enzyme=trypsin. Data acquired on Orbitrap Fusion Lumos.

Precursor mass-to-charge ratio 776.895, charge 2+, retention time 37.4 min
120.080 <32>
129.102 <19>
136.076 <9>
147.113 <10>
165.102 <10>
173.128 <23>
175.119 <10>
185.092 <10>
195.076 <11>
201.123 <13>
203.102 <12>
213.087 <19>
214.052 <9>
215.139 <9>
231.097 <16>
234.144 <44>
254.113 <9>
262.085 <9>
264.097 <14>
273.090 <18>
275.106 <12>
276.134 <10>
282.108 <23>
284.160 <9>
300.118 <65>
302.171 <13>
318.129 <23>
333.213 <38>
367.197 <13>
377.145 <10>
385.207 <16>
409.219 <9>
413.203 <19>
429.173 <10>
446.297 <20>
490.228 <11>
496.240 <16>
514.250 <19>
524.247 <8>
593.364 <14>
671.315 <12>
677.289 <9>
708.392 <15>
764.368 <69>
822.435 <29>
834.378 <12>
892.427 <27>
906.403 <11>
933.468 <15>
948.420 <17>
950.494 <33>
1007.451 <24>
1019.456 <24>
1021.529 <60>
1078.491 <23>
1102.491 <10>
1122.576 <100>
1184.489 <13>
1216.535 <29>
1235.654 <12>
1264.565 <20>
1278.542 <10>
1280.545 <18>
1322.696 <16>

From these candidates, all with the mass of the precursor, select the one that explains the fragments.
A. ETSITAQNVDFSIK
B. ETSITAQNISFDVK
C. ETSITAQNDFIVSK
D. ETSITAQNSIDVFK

C.

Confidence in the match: secure
What each peak is: 120.080 -> immonium F, 129.102 -> y1-H2O, 147.113 -> y1, 173.128 -> internal SI-CO, 201.123 -> internal SI, 203.102 -> a2, 213.087 -> b2-H2O, 215.139 -> internal IT, 231.097 -> b2, 234.144 -> y2, 284.160 -> internal TSI-H2O, 300.118 -> b3-H2O, 302.171 -> internal TSI, 318.129 -> b3, 333.213 -> y3, 377.145 -> internal NDF, 413.203 -> b4-H2O, 429.173 -> internal AQND, 446.297 -> y4, 490.228 -> internal NDFI, 514.250 -> b5-H2O, 593.364 -> y5, 708.392 -> y6, 822.435 -> y7, 933.468 -> y8-NH3, 950.494 -> y8, 1021.529 -> y9, 1122.576 -> y10, 1235.654 -> y11, 1322.696 -> y12